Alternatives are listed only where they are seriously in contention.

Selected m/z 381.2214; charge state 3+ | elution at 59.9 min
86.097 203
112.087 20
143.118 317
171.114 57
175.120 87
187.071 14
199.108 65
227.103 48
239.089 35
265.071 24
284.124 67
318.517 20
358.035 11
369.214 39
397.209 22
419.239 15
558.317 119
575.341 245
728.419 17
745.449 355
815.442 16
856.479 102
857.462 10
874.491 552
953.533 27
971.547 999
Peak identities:
mz,ion
971.547,y8
874.491,y7
745.449,y6
143.118,a2
575.341,y4
86.097,immonium L/I
558.317,y4-NH3
856.479,y7-H2O
175.120,y1
284.124,int PEG
199.108,int PE-CO
171.114,b2
227.103,int PE
369.214,a4
953.533,y8-H2O
397.209,b4
112.087,immonium R-NH3
728.419,y6-NH3
187.071,int EG
857.462,y7-NH3
What it could be:
1. GLPEGIPFRR (0.99)
Modifications: none | Share of listed intensity explained: 97% | Measured neutral mass: 1140.642 Da

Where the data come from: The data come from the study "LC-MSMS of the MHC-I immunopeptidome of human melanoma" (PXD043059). Sample: Homo sapiens. Experimental condition: extract: MHC class I immunoprecipitated peptides. Digestion: none; peptides measured without protease treatment. The mass spectrometer was orbitrap.